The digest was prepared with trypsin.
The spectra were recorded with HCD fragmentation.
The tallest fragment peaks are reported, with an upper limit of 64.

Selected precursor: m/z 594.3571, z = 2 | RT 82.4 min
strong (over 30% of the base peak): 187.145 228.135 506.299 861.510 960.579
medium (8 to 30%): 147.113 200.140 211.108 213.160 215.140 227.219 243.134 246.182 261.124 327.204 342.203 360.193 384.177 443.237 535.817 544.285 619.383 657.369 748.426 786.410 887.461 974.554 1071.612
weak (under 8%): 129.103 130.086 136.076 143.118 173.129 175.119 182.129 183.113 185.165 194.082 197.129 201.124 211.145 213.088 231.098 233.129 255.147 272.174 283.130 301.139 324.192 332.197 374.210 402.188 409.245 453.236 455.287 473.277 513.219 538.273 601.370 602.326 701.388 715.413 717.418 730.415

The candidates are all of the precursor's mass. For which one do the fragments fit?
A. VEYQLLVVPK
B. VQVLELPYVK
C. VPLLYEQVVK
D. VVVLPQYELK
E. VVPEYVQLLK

Result: B, VQVLELPYVK.

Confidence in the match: 0.99
Fragment annotation: 129.10 is y1-H2O; 130.09 is y1-NH3; 136.08 is imm. Y; 147.11 is y1; 185.17 is int. VL-CO; 200.14 is a2; 211.11 is b2-NH3; 211.15 is int. LP; 213.16 is int. VL; 215.14 is int. LE-CO; 228.14 is b2; 233.13 is int. PY-CO; 243.13 is int. LE; 246.18 is y2; 261.12 is int. PY; 324.19 is int. VLE-H2O; 327.20 is b3; 342.20 is int. VLE; 360.19 is int. PYV; 374.21 is int. LPY; 409.25 is y3; 455.29 is int. VLEL; 473.28 is int. LPYV; 506.30 is y4; 535.82 is y9-H2O 2+; 619.38 is y5; 730.42 is y6-H2O; 748.43 is y6; 861.51 is y7; 960.58 is y8; 1071.61 is y9-NH3